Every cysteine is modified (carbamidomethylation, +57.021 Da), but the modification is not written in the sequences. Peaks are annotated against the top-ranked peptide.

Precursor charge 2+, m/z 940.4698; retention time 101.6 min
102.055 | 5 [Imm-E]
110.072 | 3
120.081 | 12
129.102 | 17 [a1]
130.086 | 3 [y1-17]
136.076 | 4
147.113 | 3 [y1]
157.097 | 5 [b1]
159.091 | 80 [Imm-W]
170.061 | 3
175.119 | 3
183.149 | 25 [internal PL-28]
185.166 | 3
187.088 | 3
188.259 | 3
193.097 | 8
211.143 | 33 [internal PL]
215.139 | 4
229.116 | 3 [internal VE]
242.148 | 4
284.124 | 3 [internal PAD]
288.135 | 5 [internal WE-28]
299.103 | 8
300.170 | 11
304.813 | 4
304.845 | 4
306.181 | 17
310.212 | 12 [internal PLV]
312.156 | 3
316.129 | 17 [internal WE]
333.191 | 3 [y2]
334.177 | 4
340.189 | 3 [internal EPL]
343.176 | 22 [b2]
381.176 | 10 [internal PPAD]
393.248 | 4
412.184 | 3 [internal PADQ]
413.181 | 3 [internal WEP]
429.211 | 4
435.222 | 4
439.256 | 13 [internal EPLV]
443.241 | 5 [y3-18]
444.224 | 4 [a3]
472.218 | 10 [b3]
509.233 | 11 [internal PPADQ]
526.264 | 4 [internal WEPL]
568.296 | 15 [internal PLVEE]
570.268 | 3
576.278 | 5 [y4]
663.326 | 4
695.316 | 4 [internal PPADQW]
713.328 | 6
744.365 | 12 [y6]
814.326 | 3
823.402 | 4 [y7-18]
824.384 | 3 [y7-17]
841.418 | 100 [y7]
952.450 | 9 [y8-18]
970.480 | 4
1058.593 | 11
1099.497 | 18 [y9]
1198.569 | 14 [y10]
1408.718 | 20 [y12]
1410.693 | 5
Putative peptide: [Carbamyl]-LWEPLVEEPPADQWK
Confidence: very high
Mods: carbamylation on the N-terminus
Explained intensity: 77%
Bond coverage: 10 of 14
Residues the ladder does not order: P4-L5, P10-A11, D12-Q13

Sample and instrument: Sample from Homo sapiens. Recorded for this sample: material: liver tissue; method: LC-MS/MS, Q Exactive HF. For digestion, trypsin was used. Fragmentation | HCD.